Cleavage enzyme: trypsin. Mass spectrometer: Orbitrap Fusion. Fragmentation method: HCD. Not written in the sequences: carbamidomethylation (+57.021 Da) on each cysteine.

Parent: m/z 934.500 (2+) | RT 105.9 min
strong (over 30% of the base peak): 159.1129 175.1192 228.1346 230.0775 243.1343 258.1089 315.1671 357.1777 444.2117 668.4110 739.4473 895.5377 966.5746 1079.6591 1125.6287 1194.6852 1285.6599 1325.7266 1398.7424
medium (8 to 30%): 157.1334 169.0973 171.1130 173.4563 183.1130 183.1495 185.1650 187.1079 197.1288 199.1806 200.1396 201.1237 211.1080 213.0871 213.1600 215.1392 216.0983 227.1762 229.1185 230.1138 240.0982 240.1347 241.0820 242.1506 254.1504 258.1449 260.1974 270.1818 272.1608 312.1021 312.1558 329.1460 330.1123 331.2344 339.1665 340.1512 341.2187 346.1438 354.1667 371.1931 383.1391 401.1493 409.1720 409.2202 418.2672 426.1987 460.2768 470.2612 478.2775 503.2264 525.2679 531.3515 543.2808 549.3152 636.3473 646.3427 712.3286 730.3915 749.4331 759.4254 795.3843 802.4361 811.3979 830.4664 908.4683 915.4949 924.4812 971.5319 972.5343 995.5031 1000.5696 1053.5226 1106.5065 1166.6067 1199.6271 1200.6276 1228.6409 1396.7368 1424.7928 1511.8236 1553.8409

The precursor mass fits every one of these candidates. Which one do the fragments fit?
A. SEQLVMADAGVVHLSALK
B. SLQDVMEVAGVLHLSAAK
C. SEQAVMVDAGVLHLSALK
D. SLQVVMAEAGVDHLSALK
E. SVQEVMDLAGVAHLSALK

SVQEVMDLAGVAHLSALK, candidate E. Match counts for b and y ions: 5 for A, 9 for B, 5 for C, 7 for D and 17 for E.

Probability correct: 99%
Assigned peaks: 260.1974: y2+, 331.2344: y3+, 418.2672: y4+, 531.3515: y5+, 668.4110: y6+, 739.4473: y7+, 895.5377: y9+, 966.5746: y10+, 1079.6591: y11+, 1194.6852: y12+, 1325.7266: y13+, 1424.7928: y14+, 1553.8409: y15+, 187.1079: b2+, 315.1671: b3+, 444.2117: b4+, 543.2808: b5+, 169.0973: b2-H2O+, 426.1987: b4-H2O+, 525.2679: b5-H2O+, 159.1129: a2+, 228.1346: int(AGV), 242.1506: int(LAG), 254.1504: int(LSA-H2O), 272.1608: int(LSA), 339.1665: int(VQE-H2O), 341.2187: int(LAGV), 346.1438: int(VMD), 357.1777: int(VQE), 409.2202: int(AHLS)